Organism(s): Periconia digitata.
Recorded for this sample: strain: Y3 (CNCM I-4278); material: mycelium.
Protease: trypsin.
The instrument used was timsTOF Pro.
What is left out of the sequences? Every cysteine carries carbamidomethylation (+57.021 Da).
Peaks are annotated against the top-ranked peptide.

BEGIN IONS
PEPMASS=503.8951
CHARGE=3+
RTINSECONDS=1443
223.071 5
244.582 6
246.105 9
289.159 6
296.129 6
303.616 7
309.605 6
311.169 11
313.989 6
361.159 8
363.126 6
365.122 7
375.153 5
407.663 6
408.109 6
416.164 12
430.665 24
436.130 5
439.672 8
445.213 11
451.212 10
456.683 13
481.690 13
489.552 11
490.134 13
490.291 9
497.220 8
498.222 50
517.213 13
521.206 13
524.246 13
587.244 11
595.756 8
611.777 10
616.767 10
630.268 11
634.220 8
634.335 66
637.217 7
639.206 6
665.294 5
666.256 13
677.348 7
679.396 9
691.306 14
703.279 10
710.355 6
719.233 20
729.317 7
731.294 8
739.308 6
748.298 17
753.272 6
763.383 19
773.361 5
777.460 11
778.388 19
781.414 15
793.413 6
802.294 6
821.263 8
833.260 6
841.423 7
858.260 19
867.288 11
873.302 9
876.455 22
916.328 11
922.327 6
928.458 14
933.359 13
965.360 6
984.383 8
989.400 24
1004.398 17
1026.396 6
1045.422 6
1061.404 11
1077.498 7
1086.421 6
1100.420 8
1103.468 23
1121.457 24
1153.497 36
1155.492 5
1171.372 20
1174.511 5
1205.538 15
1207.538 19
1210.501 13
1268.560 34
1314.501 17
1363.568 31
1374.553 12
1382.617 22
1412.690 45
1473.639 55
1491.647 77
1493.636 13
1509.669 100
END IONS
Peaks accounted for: -
Suggested sequence: no peptide assigned